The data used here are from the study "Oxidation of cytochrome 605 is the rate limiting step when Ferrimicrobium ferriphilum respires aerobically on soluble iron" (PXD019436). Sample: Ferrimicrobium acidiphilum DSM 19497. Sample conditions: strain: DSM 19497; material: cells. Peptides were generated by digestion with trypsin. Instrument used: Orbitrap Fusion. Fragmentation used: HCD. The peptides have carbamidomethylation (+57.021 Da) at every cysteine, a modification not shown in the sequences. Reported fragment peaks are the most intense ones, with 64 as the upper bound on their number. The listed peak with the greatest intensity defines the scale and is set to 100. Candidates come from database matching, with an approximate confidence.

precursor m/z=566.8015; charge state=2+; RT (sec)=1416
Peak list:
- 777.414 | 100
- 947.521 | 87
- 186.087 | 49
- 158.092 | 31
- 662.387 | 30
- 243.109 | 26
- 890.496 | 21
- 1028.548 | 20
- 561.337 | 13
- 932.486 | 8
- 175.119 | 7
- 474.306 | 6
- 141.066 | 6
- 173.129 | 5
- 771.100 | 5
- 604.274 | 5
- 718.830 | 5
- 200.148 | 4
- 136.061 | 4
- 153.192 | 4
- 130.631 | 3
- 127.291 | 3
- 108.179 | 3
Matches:
1) NAGIDTSTVVR, 99%
Modifications: none
Calculated monoisotopic mass: 1131.5884 Da
Mass error: +0.0 ppm
Cleavages seen: 7 of 10
Protein match: ABC1 atypical kinase-like domain-containing protein (ubiB1, A0A0D8FSK2)
Protein positions: 306-316
Protein's organism: Ferrimicrobium acidiphilum
Measured neutral mass: 1131.588 Da
Order not fixed by the main ion series: N1-A2, T8-V10
Ions assigned:
777.414 → y7
947.521 → y9
186.087 → b2
158.092 → a2
662.387 → y6
243.109 → b3
890.496 → y8
561.337 → y5
175.119 → y1
474.306 → y4